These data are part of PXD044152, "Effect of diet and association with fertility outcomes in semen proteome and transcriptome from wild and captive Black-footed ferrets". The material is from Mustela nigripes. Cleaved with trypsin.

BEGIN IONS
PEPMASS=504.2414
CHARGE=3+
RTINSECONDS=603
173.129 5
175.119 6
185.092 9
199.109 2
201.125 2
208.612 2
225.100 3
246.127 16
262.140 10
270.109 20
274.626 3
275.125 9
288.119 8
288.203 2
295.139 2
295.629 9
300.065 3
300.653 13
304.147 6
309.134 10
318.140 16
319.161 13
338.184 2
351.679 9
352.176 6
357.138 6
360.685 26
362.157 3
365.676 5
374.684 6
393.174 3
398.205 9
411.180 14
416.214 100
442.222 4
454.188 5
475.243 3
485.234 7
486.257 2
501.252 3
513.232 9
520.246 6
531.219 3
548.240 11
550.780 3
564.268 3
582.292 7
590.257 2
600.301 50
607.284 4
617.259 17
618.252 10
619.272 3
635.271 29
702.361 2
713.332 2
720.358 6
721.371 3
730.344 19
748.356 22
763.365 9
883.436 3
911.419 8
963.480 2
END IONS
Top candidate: C[Carbamidomethyl]LHHSLYPSPGDK
Reliability: 99%
Modified residues: carbamidomethylation on C1; Elemental formula: C66H99N19O20S; Calculated mass: 1509.7034 Da; Precursor error: -0.7 ppm; Matched intensity: 77%; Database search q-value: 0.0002; From protein: A-kinase anchor protein 4 (AKAP4, A0A8U0MUB6); Residues: 237-249; Order taken from the database: C1-H3, P8-S9, D12-K13
Identified fragments:
- y4, 416.214
- y6, 600.301
- b5, 635.271
- b6, 748.356
- int(PGD), 270.109
- b6-H2O, 730.344
- b5-H2O, 617.259
- a2, 246.127
- b5++, 318.140
- b3, 411.180
- y6++, 300.653
- y3, 319.161
- b4, 548.240
- y2, 262.140
- b5-H2O++, 309.134
- y7, 763.365
- y4-H2O, 398.205
- int(PS), 185.092
- int(HH), 275.125
- b7, 911.419
- y6-H2O, 582.292
- y5-H2O, 485.234
- a4, 520.246
- a6, 720.358
- int(SPGD), 357.138
- b6++, 374.684
- int(SL-CO), 173.129
- b6-H2O++, 365.676
- b4++, 274.626
- int(LHHS), 475.243
- b3-H2O, 393.174
- int(HHS), 362.157
- int(HS), 225.100
- int(HSL), 338.184
- y4++, 208.612
- y9, 963.480
- int(SL), 201.125